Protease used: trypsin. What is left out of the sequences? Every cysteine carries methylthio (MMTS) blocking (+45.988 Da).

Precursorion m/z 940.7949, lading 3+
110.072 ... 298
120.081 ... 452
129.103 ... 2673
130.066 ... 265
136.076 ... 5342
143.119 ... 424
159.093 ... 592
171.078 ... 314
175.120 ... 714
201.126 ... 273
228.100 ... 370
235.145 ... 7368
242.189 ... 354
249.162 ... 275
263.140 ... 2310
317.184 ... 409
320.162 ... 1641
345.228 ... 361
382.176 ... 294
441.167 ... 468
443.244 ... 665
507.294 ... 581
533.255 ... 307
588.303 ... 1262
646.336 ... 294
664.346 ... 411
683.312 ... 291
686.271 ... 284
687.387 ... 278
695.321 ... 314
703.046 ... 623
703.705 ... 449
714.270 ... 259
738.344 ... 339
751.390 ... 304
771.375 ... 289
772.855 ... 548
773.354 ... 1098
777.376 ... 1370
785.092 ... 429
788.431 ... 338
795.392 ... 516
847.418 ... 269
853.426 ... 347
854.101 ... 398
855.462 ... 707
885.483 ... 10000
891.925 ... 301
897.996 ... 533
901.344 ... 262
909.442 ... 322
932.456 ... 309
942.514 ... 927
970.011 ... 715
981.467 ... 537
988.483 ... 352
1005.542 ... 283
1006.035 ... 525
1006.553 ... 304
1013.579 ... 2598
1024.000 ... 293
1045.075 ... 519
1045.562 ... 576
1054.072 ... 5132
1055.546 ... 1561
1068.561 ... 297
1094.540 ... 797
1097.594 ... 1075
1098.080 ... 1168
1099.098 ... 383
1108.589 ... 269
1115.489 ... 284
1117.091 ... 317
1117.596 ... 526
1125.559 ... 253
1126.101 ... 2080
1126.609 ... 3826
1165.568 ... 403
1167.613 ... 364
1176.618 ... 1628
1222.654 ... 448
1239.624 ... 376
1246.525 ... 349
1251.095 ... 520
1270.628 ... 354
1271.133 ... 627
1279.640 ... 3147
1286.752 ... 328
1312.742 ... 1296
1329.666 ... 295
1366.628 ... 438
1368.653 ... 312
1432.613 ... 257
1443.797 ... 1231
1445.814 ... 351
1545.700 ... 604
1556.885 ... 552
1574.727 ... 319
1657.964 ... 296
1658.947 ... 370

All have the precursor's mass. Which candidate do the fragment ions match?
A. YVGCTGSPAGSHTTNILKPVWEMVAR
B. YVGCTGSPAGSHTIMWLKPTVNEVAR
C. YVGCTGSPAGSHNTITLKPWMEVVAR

The answer is YVGCTGSPAGSHTIMWLKPTVNEVAR, option B.

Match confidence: very strong
Assignments:
  175.12 y1
  345.23 y3
  588.30 y5
  687.39 y6
  788.43 y7
  885.48 y8
  443.24 y8^2
  1013.58 y9
  507.29 y9^2
  1312.74 y11
  1443.80 y12
  1556.89 y13
  898.00 y15^2
  970.01 y17^2
  1005.54 y18^2
  1054.07 y19^2
  1097.59 y20^2
  1126.10 y21^2
  1176.62 y22^2
  1251.10 y23^2
  1279.64 y24^2
  853.43 y24^3
  263.14 b2
  320.16 b3
  714.27 b7
  1045.08 y19-H2O^2
  1045.56 y19-NH3^2
  1117.09 y21-H2O^2
  1117.60 y21-NH3^2
  1167.61 y22-H2O^2
  1270.63 y24-H2O^2
  1271.13 y24-NH3^2
  1246.53 b13-H2O
  1165.57 b22-NH3^2
  235.15 a2
  686.27 a7
  201.13 internal-TV
  242.19 internal-LK
  110.07 imm H
  136.08 imm Y
  159.09 imm W
  1006.04 y18^2 iso1
  1126.61 y21^2 iso1